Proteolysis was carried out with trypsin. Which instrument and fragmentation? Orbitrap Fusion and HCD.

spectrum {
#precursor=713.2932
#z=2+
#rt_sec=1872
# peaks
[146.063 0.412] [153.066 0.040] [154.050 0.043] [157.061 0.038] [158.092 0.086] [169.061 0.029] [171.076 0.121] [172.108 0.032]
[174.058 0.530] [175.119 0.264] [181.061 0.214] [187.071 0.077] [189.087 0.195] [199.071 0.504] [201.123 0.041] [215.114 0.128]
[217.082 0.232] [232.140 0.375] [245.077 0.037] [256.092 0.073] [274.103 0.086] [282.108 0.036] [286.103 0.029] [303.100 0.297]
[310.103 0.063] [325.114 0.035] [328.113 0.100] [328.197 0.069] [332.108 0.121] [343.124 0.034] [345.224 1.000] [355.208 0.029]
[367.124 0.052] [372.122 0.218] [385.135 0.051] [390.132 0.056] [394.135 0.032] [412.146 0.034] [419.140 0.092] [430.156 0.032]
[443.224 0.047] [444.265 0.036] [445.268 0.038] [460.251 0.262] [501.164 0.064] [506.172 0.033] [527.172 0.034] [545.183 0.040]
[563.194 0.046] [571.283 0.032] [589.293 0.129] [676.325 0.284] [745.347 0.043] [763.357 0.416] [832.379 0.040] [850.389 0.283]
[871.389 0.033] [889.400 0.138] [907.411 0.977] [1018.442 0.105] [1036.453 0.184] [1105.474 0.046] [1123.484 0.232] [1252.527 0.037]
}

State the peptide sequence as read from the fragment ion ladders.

The 2+ precursor at m/z 713.2932 corresponds to a neutral mass of 1424.572 Da.

Series: y; read from: C-terminus; start: water plus a proton (19.018):
y1 175.119: +156.101 = R
y2 232.140: +57.021 = G
y3 345.224: +113.084 = L/I
y4 460.251: +115.027 = D
y5 589.293: +129.042 = E
y6 676.325: +87.032 = S
y7 763.357: +87.032 = S
y8 850.389: +87.032 = S
y9 907.411: +57.022 = G
y10 1036.453: +129.042 = E
y11 1123.484: +87.031 = S
y12 1252.527: +129.043 = E
Spacing between the final y ion and MH+: 173.05 = M with the terminal +42.01

b ladder as read from the N-terminus, with a proton (1.007) as the base:
b1 174.058: +173.051 = M with the terminal +42.01
b2 303.100: +129.042 = E
b3 390.132: +87.032 = S

It matches [+42.0106]-MESEGSSSEDIGR, which is 1424.573 Da by calculation. The masses do not tell L from I, so that choice is not read from the ladders.

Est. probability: 99%
Assigned peaks:
- 345.224: y3
- 907.411: y9
- 174.058: b1
- 199.071: int(ES-H2O)
- 763.357: y7
- 146.063: a1
- 232.140: y2
- 303.100: b2
- 676.325: y6
- 850.389: y8
- 175.119: y1
- 460.251: y4
- 217.082: int(ES)
- 1123.484: y11
- 372.122: b3-H2O
- 189.087: int(ES-CO)
- 1036.453: y10
- 889.400: y9-H2O
- 589.293: y5
- 215.114: y2-NH3
- 332.108: int(SED)
- 1018.442: y10-H2O
- 419.140: int(SSED)
- 158.092: y1-NH3
- 274.103: int(SEG)
- 187.071: int(EG)
- 256.092: int(SEG-H2O)
- 328.197: y3-NH3
- 501.164: b4-H2O
- 390.132: b3
- 443.224: y4-NH3
- 1105.474: y11-H2O
- 745.347: y7-H2O
- 832.379: y8-H2O
- 1252.527: y12
- 245.077: int(ED)
- 571.283: y5-H2O
- 169.061: int(EG-H2O)